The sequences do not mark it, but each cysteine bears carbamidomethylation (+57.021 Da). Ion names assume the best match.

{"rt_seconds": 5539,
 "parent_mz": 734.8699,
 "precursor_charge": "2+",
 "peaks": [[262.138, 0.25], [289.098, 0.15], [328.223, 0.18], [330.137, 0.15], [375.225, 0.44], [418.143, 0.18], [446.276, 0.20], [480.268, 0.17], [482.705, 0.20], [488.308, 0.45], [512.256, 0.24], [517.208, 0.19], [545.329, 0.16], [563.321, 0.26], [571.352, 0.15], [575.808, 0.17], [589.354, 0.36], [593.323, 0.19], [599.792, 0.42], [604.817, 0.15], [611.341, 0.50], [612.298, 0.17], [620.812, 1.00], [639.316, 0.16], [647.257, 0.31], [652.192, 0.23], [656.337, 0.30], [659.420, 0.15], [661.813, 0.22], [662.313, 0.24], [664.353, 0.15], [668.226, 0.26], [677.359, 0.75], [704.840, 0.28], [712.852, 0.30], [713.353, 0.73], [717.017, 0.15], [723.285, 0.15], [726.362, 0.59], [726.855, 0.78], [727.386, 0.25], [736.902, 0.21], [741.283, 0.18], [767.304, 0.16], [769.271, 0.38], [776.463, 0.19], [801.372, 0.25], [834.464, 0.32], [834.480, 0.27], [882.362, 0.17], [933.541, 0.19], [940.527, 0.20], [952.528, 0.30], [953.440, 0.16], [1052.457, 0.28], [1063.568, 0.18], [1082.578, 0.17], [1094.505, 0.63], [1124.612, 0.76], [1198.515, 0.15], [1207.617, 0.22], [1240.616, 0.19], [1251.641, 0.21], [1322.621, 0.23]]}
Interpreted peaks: 262.14: y2; 375.23: y3; 488.31: y4; 589.35: y5; 952.53: y8; 1240.62: y10; 620.81: y10^2+; 677.36: y11^2+; 517.21: b4; 668.23: b5; 767.30: b6; 1094.51: b9; 1207.62: b10; 1322.62: b11; 571.35: y5-H2O; 1063.57: y9-NH3; 612.30: y10-NH3^2+; 726.36: parent-NH3^2+; 328.22: LTL internal
Candidate peptides:
1. DICQEVLTLLDK with a sodium ion in place of a proton (+21.982 Da); the site is not settled 90%
Precursor neutral mass: 1467.725 Da

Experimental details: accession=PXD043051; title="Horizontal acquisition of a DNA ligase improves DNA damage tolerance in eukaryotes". Organism(s): Adineta vaga. The sample: material: whole animal soluble protein extract. The peptides result from digestion with trypsin. Which instrument? timsTOF Pro.